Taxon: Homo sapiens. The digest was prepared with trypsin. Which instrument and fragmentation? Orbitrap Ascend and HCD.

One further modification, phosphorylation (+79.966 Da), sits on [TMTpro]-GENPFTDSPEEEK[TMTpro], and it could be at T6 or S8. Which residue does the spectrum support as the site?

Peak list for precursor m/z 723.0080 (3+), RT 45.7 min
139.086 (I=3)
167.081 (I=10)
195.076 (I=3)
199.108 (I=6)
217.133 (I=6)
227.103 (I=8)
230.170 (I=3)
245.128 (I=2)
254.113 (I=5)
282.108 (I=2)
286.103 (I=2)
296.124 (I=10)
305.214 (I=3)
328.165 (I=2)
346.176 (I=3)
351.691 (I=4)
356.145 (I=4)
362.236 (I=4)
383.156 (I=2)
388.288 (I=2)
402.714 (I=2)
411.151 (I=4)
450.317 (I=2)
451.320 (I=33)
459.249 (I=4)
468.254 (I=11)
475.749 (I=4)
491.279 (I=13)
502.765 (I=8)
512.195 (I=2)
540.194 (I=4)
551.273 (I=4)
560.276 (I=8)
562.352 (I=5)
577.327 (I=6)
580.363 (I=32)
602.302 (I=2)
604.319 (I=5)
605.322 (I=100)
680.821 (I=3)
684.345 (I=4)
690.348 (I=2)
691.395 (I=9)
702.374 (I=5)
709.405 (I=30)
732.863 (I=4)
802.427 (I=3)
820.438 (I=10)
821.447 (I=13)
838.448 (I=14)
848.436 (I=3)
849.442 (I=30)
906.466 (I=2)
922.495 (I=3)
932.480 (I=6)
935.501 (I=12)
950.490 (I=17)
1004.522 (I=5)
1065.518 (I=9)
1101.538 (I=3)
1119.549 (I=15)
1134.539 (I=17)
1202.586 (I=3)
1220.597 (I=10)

Localized to S8: [TMTpro]-GENPFTDS[Phospho]PEEEK[TMTpro]. Checked against b6 at 950.490 and b7 at 1065.518: S8 fits, no fit for T6.

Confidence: 99%
Peak identities:
ion	m/z
b3	605.322
y1	451.320
y2	580.363
y3	709.405
b5	849.442
b8-H3PO4	1134.539
b6	950.490
y7-H3PO4	1119.549
y4	838.448
b2	491.279
a5	821.447
y5	935.501
y5++	468.254
y4-H2O	820.438
y8-H3PO4	1220.597
b7	1065.518
y3-H2O	691.395
y7-H3PO4++	560.276
y6-H3PO4++	502.765
internal-PE	227.103
a3	577.327
b6-H2O	932.480
internal-PE-CO	199.108
internal-PF-CO	217.133
y6-H3PO4	1004.522
y2-H2O	562.352
b4	702.374
y10-H3PO4++	732.863
y5-H2O++	459.249
internal-PEE	356.145
b1	362.236
a6	922.495
cleaved tag	305.214
internal-PFT	346.176
parent-H3PO4+++	690.348
internal-PFT-H2O	328.165
internal-PF	245.128